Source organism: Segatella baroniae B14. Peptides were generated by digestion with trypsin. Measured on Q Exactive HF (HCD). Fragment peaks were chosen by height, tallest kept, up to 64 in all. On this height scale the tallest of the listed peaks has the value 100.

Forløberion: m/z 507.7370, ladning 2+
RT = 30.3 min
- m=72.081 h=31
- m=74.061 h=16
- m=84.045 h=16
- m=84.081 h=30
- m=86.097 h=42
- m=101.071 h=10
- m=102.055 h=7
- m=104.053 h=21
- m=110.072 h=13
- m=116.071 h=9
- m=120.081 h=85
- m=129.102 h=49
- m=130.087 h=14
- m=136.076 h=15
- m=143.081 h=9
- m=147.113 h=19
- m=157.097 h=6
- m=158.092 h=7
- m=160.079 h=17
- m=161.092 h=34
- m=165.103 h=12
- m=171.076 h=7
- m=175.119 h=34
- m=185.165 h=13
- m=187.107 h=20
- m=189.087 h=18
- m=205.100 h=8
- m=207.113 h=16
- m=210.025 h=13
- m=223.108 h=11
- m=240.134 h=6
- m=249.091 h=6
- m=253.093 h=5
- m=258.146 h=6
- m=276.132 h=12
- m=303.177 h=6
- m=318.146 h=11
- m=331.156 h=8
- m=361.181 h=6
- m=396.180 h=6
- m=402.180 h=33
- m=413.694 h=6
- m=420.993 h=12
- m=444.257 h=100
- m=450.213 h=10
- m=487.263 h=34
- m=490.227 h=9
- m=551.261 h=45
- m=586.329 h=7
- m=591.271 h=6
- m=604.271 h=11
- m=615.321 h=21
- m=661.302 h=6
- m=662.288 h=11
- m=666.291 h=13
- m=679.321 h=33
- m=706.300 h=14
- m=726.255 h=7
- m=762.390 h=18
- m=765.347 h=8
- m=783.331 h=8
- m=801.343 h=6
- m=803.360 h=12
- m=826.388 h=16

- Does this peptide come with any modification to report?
  Yes, namely oxidation on M6.

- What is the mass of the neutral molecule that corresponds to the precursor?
  (m/z − 1.00728) × 2 = 1013.459 Da.

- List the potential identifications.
  TSFQTM(ox)QR
Conf.: confident

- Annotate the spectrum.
  175.119 = y1; 303.177 = y2; 450.213 = y3; 551.261 = y4; 276.132 = y4++; 679.321 = y5; 826.388 = y6; 413.694 = y6++; 189.087 = b2; 158.092 = y1-NH3; 487.263 = y4-CH4SO; 615.321 = y5-CH4SO; 662.288 = y5-NH3; 331.156 = y5-H2O++; 762.390 = y6-CH4SO; 171.076 = b2-H2O; 318.146 = b3-H2O; 74.061 = a1; 161.092 = a2; 84.045 = immonium Q-NH3; 101.071 = immonium Q; 104.053 = immonium M; 120.081 = immonium F

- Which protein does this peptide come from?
  Uncharacterized protein (PBR_1849, D8DUU6), residues 505 to 512.

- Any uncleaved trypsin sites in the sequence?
  The peptide contains none.

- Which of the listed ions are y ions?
  y1, y2, y3, y4, y5 and y6.

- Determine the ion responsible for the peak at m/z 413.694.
  It is y6++ at m/z 413.694: the last 6 residues (FQTMQR), charge 2+.